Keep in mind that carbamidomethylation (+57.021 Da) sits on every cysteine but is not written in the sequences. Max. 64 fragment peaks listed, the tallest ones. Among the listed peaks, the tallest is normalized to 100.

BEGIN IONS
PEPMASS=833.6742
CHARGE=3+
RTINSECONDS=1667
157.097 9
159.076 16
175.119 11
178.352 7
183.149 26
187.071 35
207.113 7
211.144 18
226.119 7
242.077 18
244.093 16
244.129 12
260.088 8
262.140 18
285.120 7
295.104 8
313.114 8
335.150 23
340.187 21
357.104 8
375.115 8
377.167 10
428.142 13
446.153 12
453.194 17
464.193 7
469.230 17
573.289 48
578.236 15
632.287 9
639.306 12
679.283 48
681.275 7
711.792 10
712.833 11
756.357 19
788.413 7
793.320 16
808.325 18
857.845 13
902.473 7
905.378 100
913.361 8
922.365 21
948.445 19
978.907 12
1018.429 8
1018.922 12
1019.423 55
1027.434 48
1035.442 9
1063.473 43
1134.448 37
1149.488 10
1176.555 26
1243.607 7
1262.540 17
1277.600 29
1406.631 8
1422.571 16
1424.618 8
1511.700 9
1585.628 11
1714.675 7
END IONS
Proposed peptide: ADGSDPLEEYCKDNPETNECR, 0.99
Elemental formula: C99H151N29O43S2
Monoisotopic mass: 2497.9962 Da
Order not shown by the fragments: A1-D2, S4-D5
Fragment matches: 175.119 -> y1+ +R, 335.150 -> y2+ +C, 464.193 -> y3+ +E, 578.236 -> y4+ +N, 679.283 -> y5+ +T, 808.325 -> y6+ +E, 905.378 -> y7+ +P, 453.194 -> y7++, 1019.423 -> y8+ +N, 1134.448 -> y9+ +D, 1262.540 -> y10+ +K, 1422.571 -> y11+ +C, 711.792 -> y11++, 1585.628 -> y12+ +Y, 793.320 -> y12++, 1714.675 -> y13+ +E, 857.845 -> y13++, 922.365 -> y14++ +E, 978.907 -> y15++ +L, 1027.434 -> y16++ +P, 187.071 -> b2+ +AD, 244.093 -> b3+ +G, 446.153 -> b5+ +SD, 913.361 -> y14-H2O++, 1018.922 -> y16-NH3++, 313.114 -> b4-H2O+, 428.142 -> b5-H2O+, 159.076 -> a2+, 183.149 -> PL-CO internal, 211.144 -> PL internal, 242.077 -> DGS-H2O internal, 260.088 -> DGS internal, 340.187 -> PLE internal, 375.115 -> DGSD internal, 469.230 -> PLEE internal
Probable co-eluting peptide: GVSFTIDCSKPVDDK (2+, m/z 834.40): 157.097 -> b2+, 244.129 -> b3+, 262.140 -> y2+, 377.167 -> y3+, 573.289 -> y5+, 788.413 -> y7+, 948.445 -> y8+, 1063.473 -> y9+, 1176.555 -> y10+, 1277.600 -> y11+, 1511.700 -> y13+

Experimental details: Derived from Arabidopsis thaliana. Sample details: material: whole seedlings; time: 11 days old. Protease for the digest: trypsin. The fragmentation method was HCD, and the measurements were made on Orbitrap Fusion Lumos.